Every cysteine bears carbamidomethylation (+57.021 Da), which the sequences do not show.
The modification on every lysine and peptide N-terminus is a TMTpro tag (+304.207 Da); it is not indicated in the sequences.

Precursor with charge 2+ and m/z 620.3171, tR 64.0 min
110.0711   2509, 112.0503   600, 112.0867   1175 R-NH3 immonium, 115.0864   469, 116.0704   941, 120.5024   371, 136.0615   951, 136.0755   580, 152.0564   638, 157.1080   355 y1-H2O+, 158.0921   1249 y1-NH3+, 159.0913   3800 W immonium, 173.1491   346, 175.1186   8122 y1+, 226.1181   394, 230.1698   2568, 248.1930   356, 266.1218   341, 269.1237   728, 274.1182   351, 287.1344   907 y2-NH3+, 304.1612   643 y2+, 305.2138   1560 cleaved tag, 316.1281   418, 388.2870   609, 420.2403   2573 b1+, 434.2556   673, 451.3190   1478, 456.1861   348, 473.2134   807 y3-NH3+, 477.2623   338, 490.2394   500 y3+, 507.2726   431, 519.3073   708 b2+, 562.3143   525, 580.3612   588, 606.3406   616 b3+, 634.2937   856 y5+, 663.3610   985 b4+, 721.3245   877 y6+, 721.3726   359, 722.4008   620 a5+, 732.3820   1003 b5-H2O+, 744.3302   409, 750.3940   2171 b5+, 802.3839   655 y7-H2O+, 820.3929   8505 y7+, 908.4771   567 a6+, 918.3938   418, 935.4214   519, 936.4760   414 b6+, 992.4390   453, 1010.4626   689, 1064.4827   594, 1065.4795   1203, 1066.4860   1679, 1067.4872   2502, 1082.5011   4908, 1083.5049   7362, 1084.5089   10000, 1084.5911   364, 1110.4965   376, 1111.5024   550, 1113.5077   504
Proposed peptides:
1) DVSGSWER [high, 99%]
Error: -1.6 ppm
Matched intensity: 44%
Bond coverage: 7 of 7
From protein: Reticulophagy regulator 3 (RETREG3, Q86VR2)
Residues: 24-31
Species: Homo sapiens
Order taken from the database: none

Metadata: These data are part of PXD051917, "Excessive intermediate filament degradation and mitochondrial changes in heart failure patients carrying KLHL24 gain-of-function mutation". The material is from Homo sapiens. Peptides were produced with trypsin as the protease. Peptides were fragmented with HCD and the spectra were recorded on Orbitrap Exploris 480.